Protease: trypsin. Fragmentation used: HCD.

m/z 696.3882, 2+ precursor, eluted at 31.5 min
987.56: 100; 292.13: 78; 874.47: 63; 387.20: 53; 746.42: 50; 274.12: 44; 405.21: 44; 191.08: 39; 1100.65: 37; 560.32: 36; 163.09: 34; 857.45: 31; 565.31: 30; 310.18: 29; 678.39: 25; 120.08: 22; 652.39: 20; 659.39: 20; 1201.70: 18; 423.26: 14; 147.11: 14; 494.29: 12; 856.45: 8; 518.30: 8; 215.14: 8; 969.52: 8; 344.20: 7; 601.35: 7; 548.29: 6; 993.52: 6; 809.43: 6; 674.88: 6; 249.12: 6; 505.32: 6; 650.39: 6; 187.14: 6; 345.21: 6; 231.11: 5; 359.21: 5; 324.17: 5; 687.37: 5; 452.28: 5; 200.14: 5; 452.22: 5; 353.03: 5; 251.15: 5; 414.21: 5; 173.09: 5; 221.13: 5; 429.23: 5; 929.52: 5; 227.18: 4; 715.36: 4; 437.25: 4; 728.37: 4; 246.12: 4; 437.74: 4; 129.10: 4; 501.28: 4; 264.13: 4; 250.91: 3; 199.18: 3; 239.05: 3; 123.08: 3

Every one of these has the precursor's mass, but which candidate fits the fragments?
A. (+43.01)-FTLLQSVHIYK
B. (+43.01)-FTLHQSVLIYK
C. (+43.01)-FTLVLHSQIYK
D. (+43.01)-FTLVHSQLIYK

Answer: A ((+43.01)-FTLLQSVHIYK).

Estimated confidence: confident
Matched peaks:
987.56 → y8
292.13 → b2
874.47 → y7
387.20 → b3-18
746.42 → y6
274.12 → b2-18
405.21 → b3
191.08 → b1
1100.65 → y9
560.32 → y4
163.09 → a1
857.45 → y7-17
310.18 → y2
120.08 → imm(F)
659.39 → y5
1201.70 → y10
423.26 → y3
147.11 → y1
494.29 → y8(2+)
518.30 → b4
215.14 → internal-TL
969.52 → b8
601.35 → y10(2+)
187.14 → internal-TL-28
324.17 → internal-SVH
452.22 → internal-QSVH
251.15 → internal-HI
414.21 → internal-HIY
429.23 → y7-17(2+)
227.18 → internal-LL
437.25 → internal-SVHI
129.10 → y1-18
264.13 → a2
199.18 → internal-LL-28